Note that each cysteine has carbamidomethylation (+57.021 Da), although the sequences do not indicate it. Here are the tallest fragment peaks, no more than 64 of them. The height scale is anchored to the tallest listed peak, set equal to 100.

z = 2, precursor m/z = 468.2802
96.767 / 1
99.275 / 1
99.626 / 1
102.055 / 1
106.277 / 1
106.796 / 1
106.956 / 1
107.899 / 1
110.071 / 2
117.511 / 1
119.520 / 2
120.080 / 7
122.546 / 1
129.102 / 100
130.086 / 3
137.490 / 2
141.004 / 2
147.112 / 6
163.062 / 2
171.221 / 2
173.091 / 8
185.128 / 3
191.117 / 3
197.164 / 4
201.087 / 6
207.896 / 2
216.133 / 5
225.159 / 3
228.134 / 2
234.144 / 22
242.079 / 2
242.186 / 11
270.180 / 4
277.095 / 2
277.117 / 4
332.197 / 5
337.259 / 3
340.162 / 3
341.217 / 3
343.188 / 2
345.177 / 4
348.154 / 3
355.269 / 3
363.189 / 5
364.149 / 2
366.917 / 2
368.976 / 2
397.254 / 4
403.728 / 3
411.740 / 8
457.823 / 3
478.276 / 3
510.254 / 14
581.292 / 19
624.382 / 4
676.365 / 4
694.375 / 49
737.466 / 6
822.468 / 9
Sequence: IKLAFESK (99%)
PTMs: none | Chemical formula: C44H74N10O12 | Precursor error: -3.1 ppm | Cleavages seen: 7 of 7 | Protein match: histidine kinase (Fjoh_0543, A5FMJ0) | Location: 222-229 | Species: Flavobacterium johnsoniae | Residues whose order the peaks leave open: none
Ions assigned: y1-18 = 129.102, y6 = 694.375, y2 = 234.144, y5 = 581.292, y4 = 510.254, b2 = 242.186, y7 = 822.468, y7^2+ = 411.740, imm F = 120.080, y1 = 147.112, y3 = 363.189, y2-18 = 216.133, int. LAF = 332.197, y3-18 = 345.177, int. FE = 277.117, y6-18 = 676.365, y1-17 = 130.086, b3 = 355.269, int. LA = 185.128, b2-17 = 225.159, b3-18 = 337.259, int. AFE = 348.154, int. FES = 364.149, imm E = 102.055

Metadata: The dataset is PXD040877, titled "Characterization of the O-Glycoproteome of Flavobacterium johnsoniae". The sample comes from Flavobacterium johnsoniae UW101. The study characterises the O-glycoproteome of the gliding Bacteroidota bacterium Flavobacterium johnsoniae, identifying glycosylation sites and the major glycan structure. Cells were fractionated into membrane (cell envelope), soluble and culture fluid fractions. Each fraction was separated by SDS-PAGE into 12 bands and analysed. Experimental condition: strain: UW101; extract: SDS-PAGE gel bands, trypsin digest. Enzyme: trypsin. The peptides were measured on Orbitrap Fusion Lumos.